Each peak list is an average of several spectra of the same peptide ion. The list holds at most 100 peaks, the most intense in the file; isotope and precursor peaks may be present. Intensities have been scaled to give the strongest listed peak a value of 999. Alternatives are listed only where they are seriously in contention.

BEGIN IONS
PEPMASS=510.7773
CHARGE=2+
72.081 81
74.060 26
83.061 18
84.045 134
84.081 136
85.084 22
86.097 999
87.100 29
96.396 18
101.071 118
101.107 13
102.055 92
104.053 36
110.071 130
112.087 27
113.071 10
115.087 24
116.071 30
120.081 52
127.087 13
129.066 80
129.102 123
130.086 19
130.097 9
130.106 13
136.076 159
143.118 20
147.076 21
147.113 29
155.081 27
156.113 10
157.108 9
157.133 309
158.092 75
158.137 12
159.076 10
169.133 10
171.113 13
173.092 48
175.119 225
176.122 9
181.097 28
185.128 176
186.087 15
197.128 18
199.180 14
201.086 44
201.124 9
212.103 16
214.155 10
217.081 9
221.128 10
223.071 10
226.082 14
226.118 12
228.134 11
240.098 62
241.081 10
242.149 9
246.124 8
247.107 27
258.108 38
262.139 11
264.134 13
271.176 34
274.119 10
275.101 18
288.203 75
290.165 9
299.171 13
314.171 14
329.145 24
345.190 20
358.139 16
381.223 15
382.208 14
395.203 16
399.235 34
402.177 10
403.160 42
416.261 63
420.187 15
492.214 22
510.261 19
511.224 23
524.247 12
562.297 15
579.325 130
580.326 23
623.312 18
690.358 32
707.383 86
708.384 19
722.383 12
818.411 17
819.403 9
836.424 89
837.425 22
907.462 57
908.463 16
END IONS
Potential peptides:
1. LAEQYQLR 99%
Chemical formula: C45H73N13O14 | Calculated monoisotopic mass: 1019.5400 Da | Matched intensity: 70% | Bond coverage: 7 of 7 | Order not fixed by the main ion series: none
Interpreted peaks: L/I immonium 86.097; a2 157.133; y1 175.119; b2 185.128; Y immonium 136.076; E-H2O immonium 84.045; y4 579.325; Q immonium 101.071; E immonium 102.055; y6 836.424; y5 707.383; y1-NH3 158.092; y2 288.203; y3 416.261; int. EQ-H2O 240.098; y7 907.462; int. AE-CO 173.092; int. AE 201.086; int. EQ 258.108; y2-NH3 271.176; y3-NH3 399.235; y5-NH3 690.358; L/I immonium M+1 87.100; R-NH3 immonium 112.087; int. AEQ 329.145; y4 M+1 580.326; y6 M+1 837.425; int. AEQY 492.214; y5 M+1 708.384; y6-H2O 818.411; y7 M+1 908.463; int. QYQ 420.187; y4-NH3 562.297; b3 314.171; a2 M+1 158.137; int. QL-CO 214.155; y4++ 290.165; y1 M+1 176.122; y1-H2O 157.108; int. QL 242.149; y6-NH3 819.403

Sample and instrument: Material from Escherichia coli was analysed. MS/MS fragmentation: HCD.